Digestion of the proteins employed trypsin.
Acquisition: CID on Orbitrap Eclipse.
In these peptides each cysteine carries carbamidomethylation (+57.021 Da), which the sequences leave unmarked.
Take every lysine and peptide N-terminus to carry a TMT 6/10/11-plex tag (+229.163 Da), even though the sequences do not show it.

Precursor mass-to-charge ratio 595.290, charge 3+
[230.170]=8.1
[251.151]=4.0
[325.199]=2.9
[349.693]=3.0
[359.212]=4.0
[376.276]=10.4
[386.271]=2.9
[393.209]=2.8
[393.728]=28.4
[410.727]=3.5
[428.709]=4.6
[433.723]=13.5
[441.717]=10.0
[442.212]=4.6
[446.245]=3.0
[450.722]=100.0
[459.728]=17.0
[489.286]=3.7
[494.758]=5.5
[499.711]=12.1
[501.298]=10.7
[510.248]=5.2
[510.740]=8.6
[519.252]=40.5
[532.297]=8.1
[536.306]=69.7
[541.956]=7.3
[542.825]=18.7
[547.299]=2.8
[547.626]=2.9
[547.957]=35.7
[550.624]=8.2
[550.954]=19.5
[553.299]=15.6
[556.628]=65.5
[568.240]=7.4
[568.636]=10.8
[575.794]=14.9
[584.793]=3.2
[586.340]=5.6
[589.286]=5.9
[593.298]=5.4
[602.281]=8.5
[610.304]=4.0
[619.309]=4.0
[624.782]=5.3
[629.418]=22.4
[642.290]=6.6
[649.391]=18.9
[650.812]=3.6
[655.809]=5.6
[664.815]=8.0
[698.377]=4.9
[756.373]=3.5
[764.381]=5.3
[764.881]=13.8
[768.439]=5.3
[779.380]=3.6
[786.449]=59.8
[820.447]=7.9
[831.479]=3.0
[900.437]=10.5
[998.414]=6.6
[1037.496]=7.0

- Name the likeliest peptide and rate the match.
  1. RDNT[Phospho]SDHICK - 98%

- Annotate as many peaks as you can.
  230.170 = tag ion | 251.151 = b2²⁺ | 325.199 = y3²⁺ | 349.693 = b4-H3PO4²⁺ | 376.276 = y1 | 386.271 = b1 | 393.209 = b5-H3PO4²⁺ | 393.728 = y4²⁺ | 450.722 = b6-H3PO4²⁺ | 494.758 = y6²⁺ | 499.711 = b6²⁺ | 501.298 = b2 | 519.252 = b7-H3PO4²⁺ | 536.306 = y2 | 568.240 = b7²⁺ | 575.794 = b8-H3PO4²⁺ | 589.286 = precursor-H2O³⁺ | 593.298 = y8-H3PO4²⁺ | 624.782 = b8²⁺ | 642.290 = y8²⁺ | 649.391 = y3 | 650.812 = y9-H3PO4²⁺ | 655.809 = b9-H3PO4²⁺ | 698.377 = b4-H3PO4 | 768.439 = y4-H2O | 786.449 = y4 | 900.437 = b6-H3PO4 | 998.414 = b6 | 1037.496 = b7-H3PO4

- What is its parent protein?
  Uncharacterized protein (PF3D7_1228400, Q8I5D4), residues 192 to 201.

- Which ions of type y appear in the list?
  y1, y2, y3, y4, y6 and y8.

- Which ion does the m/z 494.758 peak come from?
  Assignment for m/z 494.758: y6²⁺, i.e. the last 6 residues (SDHICK), charge 2+.